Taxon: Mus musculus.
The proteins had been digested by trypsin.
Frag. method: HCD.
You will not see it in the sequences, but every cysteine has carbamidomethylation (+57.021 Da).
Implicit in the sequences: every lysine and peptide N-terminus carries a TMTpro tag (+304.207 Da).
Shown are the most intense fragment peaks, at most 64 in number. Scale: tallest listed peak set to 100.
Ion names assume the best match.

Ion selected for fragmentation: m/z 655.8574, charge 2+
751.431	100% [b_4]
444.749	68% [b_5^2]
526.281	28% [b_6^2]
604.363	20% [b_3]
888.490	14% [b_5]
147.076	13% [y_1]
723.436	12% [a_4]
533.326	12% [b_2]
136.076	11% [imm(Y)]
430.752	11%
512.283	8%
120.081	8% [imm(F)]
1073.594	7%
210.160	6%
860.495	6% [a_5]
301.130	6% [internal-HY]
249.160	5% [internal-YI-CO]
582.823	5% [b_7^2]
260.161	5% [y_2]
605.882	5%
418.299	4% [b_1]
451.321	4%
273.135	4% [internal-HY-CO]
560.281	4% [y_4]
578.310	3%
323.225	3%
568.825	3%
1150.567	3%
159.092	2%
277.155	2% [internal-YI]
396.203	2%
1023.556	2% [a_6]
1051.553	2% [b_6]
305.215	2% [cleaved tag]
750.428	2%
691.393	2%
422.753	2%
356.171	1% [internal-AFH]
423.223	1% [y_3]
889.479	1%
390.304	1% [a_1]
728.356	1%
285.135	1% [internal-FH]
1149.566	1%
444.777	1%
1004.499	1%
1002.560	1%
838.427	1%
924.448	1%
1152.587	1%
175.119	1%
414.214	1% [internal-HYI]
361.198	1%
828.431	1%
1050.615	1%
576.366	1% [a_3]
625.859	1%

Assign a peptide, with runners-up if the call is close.
IDAFHYIQ (99%)